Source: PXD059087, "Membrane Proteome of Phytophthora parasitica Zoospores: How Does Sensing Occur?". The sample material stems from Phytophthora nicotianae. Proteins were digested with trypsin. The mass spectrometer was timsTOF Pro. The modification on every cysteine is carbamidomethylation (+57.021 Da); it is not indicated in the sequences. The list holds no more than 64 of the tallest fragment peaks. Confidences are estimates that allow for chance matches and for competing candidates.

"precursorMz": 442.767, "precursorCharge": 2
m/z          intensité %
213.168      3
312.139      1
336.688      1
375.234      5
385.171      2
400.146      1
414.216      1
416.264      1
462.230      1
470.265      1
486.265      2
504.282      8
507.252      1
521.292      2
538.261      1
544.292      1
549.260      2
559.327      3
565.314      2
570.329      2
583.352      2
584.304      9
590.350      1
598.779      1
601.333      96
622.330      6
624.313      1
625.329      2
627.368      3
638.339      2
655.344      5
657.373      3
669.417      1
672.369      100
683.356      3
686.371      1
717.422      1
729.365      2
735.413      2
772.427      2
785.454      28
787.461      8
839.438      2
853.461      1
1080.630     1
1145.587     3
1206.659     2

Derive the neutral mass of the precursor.
Mass (neutral) 883.519 Da, computed as (m/z − 1.00728) × 2.

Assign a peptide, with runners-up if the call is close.
VLAPESLR (confidence 99%)

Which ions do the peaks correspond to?
375.23 (y3+), 504.28 (y4+), 601.33 (y5+), 672.37 (y6+), 336.69 (y6++), 785.45 (y7+), 486.27 (y4-H2O+), 584.30 (y5-NH3+), 655.34 (y6-NH3+), 385.17 (int. APES)